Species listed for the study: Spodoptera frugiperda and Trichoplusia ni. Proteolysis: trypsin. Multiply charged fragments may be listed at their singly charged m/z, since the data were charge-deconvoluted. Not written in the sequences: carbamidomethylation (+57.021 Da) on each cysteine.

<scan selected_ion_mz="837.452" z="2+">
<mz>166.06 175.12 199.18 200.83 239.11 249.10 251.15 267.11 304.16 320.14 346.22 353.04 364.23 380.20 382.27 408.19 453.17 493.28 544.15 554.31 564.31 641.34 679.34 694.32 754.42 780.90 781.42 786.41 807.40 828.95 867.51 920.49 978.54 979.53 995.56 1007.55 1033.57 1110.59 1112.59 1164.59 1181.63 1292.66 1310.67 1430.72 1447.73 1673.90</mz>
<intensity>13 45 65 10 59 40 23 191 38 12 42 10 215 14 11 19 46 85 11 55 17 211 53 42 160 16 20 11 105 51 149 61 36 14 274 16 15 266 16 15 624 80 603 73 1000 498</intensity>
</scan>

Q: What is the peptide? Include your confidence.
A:
1) LIHEADQLISHIER (0.99)

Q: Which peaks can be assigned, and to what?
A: 175.12 y1, 199.18 a2, 239.11 int HE-28, 249.10 int HE-18, 251.15 int IH, 267.11 int HE, 304.16 y2, 346.22 b3-18, 364.23 b3, 453.17 int HEAD, 493.28 b4, 554.31 y4, 564.31 b5, 641.34 y5, 679.34 b6, 754.42 y6, 807.40 b7, 867.51 y7, 920.49 b8, 978.54 y8-17, 995.56 y8, 1033.57 b9, 1110.59 y9, 1164.59 y10-17, 1181.63 y10, 1292.66 y11-18, 1310.67 y11, 1447.73 y12, 1673.90 precursor

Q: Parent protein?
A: 1-phosphatidylinositol 4,5-bisphosphate phosphodiesterase gamma (LOC118277373, A0A9R0DG53, Spodoptera frugiperda), residues 14 to 27 (other genes whose proteins hold it: 1).

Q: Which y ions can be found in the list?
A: y1, y2, y4, y5, y6, y7, y8, y9, y10, y11 and y12.

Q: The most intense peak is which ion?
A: The peak at m/z 1447.73 is assigned to y12, which represents the last 12 residues (HEADQLISHIER), charge 1+.